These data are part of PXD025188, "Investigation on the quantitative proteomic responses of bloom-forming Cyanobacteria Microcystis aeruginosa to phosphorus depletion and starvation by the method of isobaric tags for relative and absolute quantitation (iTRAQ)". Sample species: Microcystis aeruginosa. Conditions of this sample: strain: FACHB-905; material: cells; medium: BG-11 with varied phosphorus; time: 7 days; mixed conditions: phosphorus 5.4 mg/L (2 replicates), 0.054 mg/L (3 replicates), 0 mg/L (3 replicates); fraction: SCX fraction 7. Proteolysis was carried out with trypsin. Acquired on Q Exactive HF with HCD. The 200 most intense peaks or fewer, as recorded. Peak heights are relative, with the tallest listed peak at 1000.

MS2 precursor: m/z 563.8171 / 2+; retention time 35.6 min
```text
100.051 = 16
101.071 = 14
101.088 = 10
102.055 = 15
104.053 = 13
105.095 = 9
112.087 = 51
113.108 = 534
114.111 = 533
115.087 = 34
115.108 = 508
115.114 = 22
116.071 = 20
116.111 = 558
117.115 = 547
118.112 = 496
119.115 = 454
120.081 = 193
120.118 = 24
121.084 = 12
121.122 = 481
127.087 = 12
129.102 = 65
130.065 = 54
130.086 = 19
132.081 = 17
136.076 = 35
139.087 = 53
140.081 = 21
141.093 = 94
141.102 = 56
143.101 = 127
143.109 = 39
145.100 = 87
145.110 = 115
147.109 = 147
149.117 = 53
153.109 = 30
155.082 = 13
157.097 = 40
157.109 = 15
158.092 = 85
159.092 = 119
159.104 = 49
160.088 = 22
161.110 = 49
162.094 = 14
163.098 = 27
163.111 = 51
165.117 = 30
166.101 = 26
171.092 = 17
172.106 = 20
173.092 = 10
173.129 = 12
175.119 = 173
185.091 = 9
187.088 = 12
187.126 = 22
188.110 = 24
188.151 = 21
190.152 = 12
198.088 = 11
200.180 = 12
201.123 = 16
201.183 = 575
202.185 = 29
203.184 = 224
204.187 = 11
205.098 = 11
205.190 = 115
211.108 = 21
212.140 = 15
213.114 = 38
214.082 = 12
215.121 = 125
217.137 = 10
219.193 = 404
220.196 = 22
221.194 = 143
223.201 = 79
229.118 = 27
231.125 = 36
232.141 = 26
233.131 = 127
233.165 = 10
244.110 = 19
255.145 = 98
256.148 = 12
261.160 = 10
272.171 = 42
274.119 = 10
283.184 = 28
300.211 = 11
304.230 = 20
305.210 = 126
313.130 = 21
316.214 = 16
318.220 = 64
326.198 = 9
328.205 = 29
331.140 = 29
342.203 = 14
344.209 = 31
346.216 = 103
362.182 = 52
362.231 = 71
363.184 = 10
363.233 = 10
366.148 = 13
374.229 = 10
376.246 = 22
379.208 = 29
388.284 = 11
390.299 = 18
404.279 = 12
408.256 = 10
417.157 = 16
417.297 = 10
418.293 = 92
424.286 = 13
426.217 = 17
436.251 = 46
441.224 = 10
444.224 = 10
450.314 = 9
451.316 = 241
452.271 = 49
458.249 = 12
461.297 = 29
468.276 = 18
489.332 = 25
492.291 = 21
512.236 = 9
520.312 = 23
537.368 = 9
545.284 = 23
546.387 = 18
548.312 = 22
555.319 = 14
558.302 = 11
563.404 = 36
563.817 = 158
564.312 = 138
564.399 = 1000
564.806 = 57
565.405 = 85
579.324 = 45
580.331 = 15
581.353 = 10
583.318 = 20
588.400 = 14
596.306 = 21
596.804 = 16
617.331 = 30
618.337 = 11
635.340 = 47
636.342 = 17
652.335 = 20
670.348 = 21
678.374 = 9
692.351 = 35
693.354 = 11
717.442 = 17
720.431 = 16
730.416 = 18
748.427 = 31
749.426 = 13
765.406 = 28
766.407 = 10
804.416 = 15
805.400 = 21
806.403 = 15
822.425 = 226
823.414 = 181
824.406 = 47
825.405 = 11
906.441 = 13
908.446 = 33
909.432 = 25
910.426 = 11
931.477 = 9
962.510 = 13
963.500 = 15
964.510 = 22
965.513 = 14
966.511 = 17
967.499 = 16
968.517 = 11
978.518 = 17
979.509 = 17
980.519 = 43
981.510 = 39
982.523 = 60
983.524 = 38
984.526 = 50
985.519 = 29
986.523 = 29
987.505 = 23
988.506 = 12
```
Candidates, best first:
1. [+304.2054]-GWSLFGR (prob. 0.90)
Mods: an iTRAQ 8-plex tag on the N-terminus | Elemental formula: C46[13C]7H79N14[15N]O12 | Calculated mass: 1125.6238 Da | Matched intensity: 41% | From protein: Carrier domain-containing protein (MAE_22960, B0JGB3) | Observed mass: 1125.620 Da | Residues whose order the peaks leave open: none
Assigned peaks:
112.087	imm R-NH3
113.108	tag reporter
114.111	tag reporter
115.108	tag reporter
115.114	tag reporter
116.111	tag reporter
117.115	tag reporter
118.112	tag reporter
119.115	tag reporter
120.118	tag reporter
121.122	tag reporter
157.109	y1-H2O
158.092	y1-NH3
159.092	imm W
175.119	y1
232.141	y2
305.210	whole tag
362.182	y3-NH3
362.231	b1
363.184	y3-NH3 M+1
363.233	b1 M+1
379.208	y3
492.291	y4
520.312	a2
548.312	b2
563.817	precursor^2
579.324	y5
580.331	y5 M+1
617.331	b3-H2O
618.337	b3-H2O M+1
635.340	b3
636.342	b3 M+1
720.431	a4
730.416	b4-H2O
748.427	b4
749.426	b4 M+1
765.406	y6
766.407	y6 M+1